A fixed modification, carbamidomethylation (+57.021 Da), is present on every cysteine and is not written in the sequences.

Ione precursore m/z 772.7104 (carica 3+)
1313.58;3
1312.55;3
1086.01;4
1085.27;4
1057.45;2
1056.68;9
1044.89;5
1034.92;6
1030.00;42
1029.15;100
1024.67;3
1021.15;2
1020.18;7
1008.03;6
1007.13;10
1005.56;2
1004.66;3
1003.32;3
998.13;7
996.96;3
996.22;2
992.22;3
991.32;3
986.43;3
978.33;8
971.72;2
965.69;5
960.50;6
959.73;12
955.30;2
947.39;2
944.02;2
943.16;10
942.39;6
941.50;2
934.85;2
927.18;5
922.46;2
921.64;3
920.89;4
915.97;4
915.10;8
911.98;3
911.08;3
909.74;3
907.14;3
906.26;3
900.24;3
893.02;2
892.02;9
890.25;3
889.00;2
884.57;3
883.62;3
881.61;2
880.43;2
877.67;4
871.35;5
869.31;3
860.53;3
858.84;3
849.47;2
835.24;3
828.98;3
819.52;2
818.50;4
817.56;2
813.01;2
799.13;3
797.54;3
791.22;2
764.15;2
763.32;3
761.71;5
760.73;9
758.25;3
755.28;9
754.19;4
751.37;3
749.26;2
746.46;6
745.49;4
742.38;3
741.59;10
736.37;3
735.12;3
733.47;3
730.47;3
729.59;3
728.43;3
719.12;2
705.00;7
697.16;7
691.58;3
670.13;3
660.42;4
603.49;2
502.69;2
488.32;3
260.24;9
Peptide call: GFVETWDKFSDWSKDLDIK 99%
PTMs: none
Precursor error: -0.7 ppm
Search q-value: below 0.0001
Order not fixed by the main ion series: G1-F2, E4-T5, W6-D7, K8-D11, S13-D15, L16-D17, I18-K19
Labelled peaks:
260.24 y2
488.32 y4
741.59 y12 2+
818.50 y7
819.52 y7 isotope
892.02 y14 2+
915.10 b15 2+
1004.66 y8
1007.13 y16 2+
1029.15 b17 2+
1056.68 y17 2+
1312.55 b11

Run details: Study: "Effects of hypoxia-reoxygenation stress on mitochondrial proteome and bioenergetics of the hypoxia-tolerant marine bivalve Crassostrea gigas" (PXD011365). This one is from Magallana gigas. Recorded for this sample: material: gill mitochondria; extract: phosphoprotein-enriched mitochondrial proteins. Digest: trypsin. Low-resolution MS/MS; allow 0.5 m/z on fragment masses.